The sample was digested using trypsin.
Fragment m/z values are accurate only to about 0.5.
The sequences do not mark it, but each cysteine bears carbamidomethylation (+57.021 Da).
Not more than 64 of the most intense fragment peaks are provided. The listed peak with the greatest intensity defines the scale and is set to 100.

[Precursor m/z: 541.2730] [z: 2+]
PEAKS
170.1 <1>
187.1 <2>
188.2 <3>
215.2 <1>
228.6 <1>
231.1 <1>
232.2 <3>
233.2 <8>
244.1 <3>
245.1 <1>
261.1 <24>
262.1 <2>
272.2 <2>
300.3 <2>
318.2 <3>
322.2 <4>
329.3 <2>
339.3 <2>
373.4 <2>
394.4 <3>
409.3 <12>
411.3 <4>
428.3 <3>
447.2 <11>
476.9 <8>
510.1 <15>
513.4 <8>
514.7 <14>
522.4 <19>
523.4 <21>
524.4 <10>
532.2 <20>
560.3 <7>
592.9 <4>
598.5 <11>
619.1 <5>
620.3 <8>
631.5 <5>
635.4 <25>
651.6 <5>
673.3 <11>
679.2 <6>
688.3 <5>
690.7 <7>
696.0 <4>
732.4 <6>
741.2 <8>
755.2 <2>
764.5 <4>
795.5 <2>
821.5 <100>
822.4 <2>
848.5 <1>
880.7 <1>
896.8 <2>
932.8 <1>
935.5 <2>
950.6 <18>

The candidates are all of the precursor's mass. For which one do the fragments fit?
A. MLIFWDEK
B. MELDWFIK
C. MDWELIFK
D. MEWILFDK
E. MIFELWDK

MEWILFDK, choice D.

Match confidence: 99%
Fragment matches: 233.2 [a2], 261.1 [b2], 318.2 [y5(2+)], 409.3 [y3], 411.3 [y6(2+)], 447.2 [b3], 522.4 [y4], 532.2 [p-H2O(2+)], 560.3 [b4], 635.4 [y5], 673.3 [b5], 821.5 [y6], 822.4 [y6+i], 935.5 [b7], 950.6 [y7]